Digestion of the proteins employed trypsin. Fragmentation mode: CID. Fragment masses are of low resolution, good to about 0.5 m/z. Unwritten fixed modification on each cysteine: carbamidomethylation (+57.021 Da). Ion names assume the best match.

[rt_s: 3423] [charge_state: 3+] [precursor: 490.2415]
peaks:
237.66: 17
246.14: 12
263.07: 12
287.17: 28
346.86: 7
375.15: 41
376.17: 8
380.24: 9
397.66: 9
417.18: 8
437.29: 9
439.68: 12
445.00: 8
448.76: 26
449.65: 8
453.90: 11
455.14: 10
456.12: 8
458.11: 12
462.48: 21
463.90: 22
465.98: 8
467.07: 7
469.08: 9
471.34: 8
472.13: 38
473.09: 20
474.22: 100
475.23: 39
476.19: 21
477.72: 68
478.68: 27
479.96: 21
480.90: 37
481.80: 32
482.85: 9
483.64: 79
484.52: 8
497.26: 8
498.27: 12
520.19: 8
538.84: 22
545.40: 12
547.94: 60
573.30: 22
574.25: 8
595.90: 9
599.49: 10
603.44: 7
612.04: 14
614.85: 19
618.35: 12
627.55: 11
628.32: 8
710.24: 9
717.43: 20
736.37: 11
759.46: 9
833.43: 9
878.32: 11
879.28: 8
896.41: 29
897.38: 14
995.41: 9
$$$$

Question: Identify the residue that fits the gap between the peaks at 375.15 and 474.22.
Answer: The peaks are 99.07 apart, matching valine (V) with residue mass 99.07.

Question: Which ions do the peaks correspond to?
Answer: 246.14 (y2 +AR), 375.15 (y3 +E), 474.22 (y4 +V), 573.30 (y5 +V), 287.17 (y5^2+), 759.46 (y7 +GE), 380.24 (y7^2+), 453.90 (y8^2+ +F), 497.26 (y9^2+ +S), 710.24 (b6), 896.41 (b8 +GE), 448.76 (b8^2+), 995.41 (b9 +V), 498.27 (b9^2+), 547.94 (b10^2+ +V), 346.86 (b6-H2O^2+), 878.32 (b8-H2O), 439.68 (b8-H2O^2+), 538.84 (b10-H2O^2+), 603.44 (b11-H2O^2+), 376.17 (y3 13C), 475.23 (y4 13C), 574.25 (y5 13C), 897.38 (b8 13C)

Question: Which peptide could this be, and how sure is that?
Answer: EAFQSFGEVVEAR
Confidence: very strong, 99%

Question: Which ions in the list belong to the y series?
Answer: y2, y3, y4, y5, y7, y8 and y9.

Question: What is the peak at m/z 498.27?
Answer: The peak at m/z 498.27 is b9^2+: the first 9 residues (EAFQSFGEV), charge 2+.

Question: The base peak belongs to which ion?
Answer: Ion: y4. m/z: 474.22. Corresponds to the last 4 residues (VEAR), charge 1+.

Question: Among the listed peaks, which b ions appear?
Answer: b6, b8, b9 and b10.